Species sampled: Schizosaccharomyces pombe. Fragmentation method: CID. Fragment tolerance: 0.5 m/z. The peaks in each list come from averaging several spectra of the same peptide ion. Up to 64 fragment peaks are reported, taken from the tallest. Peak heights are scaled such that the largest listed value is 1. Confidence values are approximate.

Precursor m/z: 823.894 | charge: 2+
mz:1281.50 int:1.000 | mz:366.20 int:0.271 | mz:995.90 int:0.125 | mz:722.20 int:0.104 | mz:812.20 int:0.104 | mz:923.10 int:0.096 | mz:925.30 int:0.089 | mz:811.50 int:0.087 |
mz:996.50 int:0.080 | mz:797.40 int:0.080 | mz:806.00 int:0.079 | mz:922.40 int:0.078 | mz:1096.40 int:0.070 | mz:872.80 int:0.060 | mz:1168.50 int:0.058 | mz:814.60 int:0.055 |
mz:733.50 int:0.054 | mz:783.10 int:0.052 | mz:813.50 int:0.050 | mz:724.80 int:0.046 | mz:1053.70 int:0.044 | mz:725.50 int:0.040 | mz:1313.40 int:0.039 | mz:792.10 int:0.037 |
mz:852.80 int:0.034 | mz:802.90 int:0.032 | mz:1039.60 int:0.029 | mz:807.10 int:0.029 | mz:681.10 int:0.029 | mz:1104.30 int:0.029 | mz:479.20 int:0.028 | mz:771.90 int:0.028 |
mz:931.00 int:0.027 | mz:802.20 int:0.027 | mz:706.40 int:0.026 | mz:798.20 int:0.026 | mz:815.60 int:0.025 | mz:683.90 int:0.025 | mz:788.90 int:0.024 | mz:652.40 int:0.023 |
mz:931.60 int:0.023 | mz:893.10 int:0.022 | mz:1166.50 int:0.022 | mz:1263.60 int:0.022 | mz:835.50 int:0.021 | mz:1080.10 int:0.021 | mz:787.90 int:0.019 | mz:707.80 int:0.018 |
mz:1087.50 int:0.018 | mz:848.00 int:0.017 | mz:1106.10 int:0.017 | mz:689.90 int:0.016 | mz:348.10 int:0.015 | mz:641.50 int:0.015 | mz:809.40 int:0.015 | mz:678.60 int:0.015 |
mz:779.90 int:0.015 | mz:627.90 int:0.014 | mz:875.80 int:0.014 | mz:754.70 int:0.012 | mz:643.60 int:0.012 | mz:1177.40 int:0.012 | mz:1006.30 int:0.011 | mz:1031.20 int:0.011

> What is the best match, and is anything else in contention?
VYAM[+15.9949]LQLGM[+15.9949]ELPSY
Estimated probability: 99%

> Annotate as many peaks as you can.
366.20 y3; 479.20 y4; 812.20 y7; 925.30 y8; 1166.50 y10; 1313.40 y11; 722.20 b6; 835.50 b7; 1168.50 b10; 1281.50 b11; 1263.60 b11-H2O

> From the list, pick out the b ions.
b6, b7, b10 and b11.

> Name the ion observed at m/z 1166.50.
That's y10 at m/z 1166.50, in other words the last 10 residues (LQLGMELPSY), charge 1+.

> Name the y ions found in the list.
y3, y4, y7, y8, y10 and y11.

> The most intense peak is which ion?
What appears at m/z 1281.50 is b11, namely the first 11 residues (VYAMLQLGMEL), charge 1+.